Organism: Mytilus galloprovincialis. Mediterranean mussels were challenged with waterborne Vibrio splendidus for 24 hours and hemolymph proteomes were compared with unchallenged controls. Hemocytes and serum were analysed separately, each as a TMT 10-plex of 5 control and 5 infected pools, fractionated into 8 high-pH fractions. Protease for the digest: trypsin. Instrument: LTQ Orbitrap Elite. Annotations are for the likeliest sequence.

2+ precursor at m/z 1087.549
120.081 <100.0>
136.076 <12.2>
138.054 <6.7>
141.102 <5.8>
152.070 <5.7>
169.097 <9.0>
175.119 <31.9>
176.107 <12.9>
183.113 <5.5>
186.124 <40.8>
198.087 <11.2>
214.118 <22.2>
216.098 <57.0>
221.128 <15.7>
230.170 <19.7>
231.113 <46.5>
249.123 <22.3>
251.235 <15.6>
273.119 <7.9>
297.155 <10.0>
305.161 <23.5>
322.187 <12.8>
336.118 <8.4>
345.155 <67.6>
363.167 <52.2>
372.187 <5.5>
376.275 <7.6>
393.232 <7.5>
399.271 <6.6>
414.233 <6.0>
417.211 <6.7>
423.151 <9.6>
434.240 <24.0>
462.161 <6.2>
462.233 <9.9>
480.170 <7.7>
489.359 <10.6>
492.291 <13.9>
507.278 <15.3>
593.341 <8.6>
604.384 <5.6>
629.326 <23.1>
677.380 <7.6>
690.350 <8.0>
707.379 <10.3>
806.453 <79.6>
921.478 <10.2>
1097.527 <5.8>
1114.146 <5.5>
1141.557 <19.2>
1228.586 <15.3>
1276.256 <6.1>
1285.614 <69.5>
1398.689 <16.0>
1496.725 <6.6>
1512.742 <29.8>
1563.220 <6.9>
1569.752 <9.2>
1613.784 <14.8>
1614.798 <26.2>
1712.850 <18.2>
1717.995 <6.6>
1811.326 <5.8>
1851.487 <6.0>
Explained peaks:
* 120.081 = imm(F)
* 136.076 = imm(Y)
* 175.119 = y1
* 186.124 = int. NV-CO
* 198.087 = int. TN-H2O
* 214.118 = int. NV
* 216.098 = int. TN
* 221.128 = a2
* 231.113 = b2-H2O
* 249.123 = b2
* 273.119 = int. NTG
* 305.161 = y2-NH3
* 322.187 = y2
* 336.118 = int. GYD
* 345.155 = b3-H2O
* 363.167 = b3
* 372.187 = int. NIGS
* 414.233 = int. TNVV
* 423.151 = int. SGYD
* 434.240 = a4
* 462.233 = b4
* 492.291 = y4
* 593.341 = y5
* 690.350 = y6-NH3
* 707.379 = y6
* 806.453 = y7
* 921.478 = y8
* 1141.557 = y10
* 1228.586 = y11
* 1285.614 = y12
* 1398.689 = y13
* 1512.742 = y14
* 1613.784 = y15
* 1614.798 = y15 iso1
* 1712.850 = y16
Suggested sequence: FTNVVTNIGSGYDVNTGIFR (high)
Chemical formula: C97H148N26O31
Monoisotopic mass: 2173.0804 Da
Matched intensity: 79%
Bond coverage: 16 of 19
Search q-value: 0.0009
Residues whose order the peaks leave open: F1-T2, G11-Y12, G17-I18